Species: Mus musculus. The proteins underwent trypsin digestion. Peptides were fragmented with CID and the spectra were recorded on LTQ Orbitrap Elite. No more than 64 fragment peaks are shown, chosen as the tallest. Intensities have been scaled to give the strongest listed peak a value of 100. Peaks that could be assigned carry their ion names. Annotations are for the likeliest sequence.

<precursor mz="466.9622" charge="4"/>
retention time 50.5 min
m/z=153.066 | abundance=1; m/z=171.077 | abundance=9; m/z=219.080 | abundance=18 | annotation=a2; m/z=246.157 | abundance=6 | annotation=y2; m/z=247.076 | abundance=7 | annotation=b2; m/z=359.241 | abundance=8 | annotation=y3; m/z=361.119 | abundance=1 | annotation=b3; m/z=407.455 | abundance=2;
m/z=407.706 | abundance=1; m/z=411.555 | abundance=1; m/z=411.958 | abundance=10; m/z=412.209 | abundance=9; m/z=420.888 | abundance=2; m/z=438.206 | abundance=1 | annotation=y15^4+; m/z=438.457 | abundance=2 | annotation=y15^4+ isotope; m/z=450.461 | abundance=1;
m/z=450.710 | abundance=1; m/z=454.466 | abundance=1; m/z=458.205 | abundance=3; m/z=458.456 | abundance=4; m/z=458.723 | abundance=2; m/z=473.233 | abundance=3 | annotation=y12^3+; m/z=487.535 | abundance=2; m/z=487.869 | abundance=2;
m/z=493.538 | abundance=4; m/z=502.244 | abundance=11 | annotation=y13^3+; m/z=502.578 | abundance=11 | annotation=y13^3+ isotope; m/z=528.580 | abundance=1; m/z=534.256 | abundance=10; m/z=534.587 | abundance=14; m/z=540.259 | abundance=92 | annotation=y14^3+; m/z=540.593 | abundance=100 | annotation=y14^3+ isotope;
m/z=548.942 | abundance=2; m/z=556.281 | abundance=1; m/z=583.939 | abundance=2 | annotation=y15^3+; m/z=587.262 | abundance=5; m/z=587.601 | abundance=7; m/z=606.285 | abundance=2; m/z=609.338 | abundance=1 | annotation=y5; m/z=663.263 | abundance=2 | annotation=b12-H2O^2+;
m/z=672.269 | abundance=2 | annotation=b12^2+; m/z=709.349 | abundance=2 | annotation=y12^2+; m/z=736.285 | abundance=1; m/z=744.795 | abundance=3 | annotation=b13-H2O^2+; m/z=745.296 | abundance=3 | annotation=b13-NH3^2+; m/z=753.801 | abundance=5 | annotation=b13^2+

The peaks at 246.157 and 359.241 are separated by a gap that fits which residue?
A residue mass of 113.084, that of leucine or isoleucine (L/I), matches the observed gap of 113.084.

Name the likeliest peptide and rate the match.
DMNSPTDRHSDSYLAR (prob. 99%)